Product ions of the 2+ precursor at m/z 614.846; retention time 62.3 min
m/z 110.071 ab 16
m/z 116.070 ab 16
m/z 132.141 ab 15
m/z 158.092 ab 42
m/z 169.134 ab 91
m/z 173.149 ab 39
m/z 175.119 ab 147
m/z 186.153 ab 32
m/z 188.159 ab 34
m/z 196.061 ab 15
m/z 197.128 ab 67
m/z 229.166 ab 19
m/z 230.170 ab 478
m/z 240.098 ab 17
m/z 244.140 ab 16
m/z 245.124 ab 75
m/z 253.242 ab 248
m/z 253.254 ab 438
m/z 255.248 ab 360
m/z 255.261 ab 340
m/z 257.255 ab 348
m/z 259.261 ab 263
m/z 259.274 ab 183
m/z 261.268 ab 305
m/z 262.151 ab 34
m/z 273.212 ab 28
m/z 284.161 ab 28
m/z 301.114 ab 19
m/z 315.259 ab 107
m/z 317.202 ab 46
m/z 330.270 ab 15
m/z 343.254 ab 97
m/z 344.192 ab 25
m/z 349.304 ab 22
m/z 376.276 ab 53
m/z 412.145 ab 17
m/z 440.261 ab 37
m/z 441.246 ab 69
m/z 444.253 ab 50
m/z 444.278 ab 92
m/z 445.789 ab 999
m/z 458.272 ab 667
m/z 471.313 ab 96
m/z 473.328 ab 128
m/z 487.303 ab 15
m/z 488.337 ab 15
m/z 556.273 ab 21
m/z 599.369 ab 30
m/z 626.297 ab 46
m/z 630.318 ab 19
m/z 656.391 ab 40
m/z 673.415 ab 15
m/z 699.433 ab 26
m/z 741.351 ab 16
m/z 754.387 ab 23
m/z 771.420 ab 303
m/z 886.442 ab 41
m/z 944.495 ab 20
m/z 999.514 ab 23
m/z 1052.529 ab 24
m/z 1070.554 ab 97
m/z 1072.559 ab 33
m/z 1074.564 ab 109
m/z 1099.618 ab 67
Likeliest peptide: [TMT6plex]-IQQGDPVSR
Probability correct: 99%
Modifications: a TMT 6/10/11-plex tag on the N-terminus | Formula: C49[13C]4H90N15[15N]O17 | Calculated mass: 1227.6774 Da | Share of listed intensity explained: 34% | Bond coverage: 7 of 8 | Protein's organism: Mytilus galloprovincialis | Measured neutral mass: 1227.677 Da | Order taken from the database: P6-V7
Assigned peaks: {"158.092": "y1-NH3", "175.119": "y1", "230.170": "whole tag", "244.140": "y2-H2O", "245.124": "y2-NH3", "262.151": "y2", "284.161": "int. PVS", "301.114": "int. QGD", "315.259": "a1", "343.254": "b1", "344.192": "y3-NH3", "440.261": "y4-H2O", "441.246": "y4-NH3", "458.272": "y4", "471.313": "b2", "556.273": "y5-NH3", "599.369": "b3", "630.318": "y6", "656.391": "b4", "741.351": "y7-NH3", "754.387": "b5-NH3", "771.420": "b5", "886.442": "y8"}

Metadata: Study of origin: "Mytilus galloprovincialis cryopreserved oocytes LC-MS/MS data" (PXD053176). Taxon: Mytilus galloprovincialis. Recorded for this sample: material: oocytes; multiplexed conditions: seawater control, DMSO 1.5 M, ethylene glycol 1.5 M, each cryoprotectant with flash freezing or monitored slow freezing; fraction: 3. Digestion enzyme: trypsin. The mass spectrometer used for acquisition was LTQ Orbitrap Elite.